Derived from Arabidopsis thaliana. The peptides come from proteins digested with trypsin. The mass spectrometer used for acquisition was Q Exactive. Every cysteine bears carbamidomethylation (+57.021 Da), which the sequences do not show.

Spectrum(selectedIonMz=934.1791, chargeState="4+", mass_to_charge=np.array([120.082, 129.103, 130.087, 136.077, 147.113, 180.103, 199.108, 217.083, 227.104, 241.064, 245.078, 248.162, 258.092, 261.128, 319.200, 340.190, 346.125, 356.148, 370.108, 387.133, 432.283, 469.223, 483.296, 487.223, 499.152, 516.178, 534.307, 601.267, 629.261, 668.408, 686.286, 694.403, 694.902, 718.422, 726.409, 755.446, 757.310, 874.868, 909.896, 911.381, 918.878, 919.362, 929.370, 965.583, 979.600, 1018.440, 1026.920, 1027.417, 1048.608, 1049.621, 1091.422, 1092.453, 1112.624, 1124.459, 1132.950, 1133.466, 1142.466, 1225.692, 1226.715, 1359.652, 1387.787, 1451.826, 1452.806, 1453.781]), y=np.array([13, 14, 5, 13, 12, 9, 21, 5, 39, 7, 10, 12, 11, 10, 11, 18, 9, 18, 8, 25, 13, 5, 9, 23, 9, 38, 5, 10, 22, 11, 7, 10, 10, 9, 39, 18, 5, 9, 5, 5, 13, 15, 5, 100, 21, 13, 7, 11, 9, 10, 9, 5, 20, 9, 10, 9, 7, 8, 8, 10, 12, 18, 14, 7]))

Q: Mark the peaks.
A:
- 120.082: immonium F
- 129.103: y1-H2O
- 130.087: y1-NH3
- 136.077: immonium Y
- 147.113: y1
- 199.108: int. TP
- 217.083: int. TD
- 227.104: int. PE
- 245.078: int. DE
- 248.162: y2
- 258.092: b2
- 261.128: int. LM[Oxidation]
- 319.200: y3
- 340.190: int. PEL
- 346.125: int. TDE
- 356.148: int. PEE
- 387.133: b3
- 432.283: y4
- 483.296: y9²⁺
- 487.223: int. PELM[Oxidation]
- 516.178: b4
- 534.307: int. PLSHV
- 601.267: a5
- 629.261: b5
- 668.408: y6
- 686.286: b6
- 694.403: y13-CH4SO²⁺
- 694.902: y13-CH4SO²⁺ M+1
- 726.409: y13²⁺
- 755.446: y7
- 757.310: b7
- 918.878: b17²⁺
- 929.370: b9
- 965.583: y9
- 1026.920: b19²⁺
- 1027.417: b19²⁺ M+1
- 1091.422: b20²⁺
- 1112.624: y10
- 1132.950: b21-H2O²⁺
- 1133.466: b21-NH3²⁺
- 1225.692: y11
- 1451.826: y13

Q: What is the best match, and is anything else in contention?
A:
#1 CPEEIGAGDQGHM[Oxidation]FGYATDETPELM[Oxidation]PLSHVLATK: near certain, 99%

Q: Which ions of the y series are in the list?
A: y1, y2, y3, y4, y6, y7, y9, y10, y11 and y13.

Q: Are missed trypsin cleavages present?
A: Count: 0.

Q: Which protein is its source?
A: S-adenosylmethionine synthase 1 (SAM1, P23686), residues 114 to 147.

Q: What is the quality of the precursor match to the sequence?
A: Calc. m/z 934.1759, error +3.4 ppm.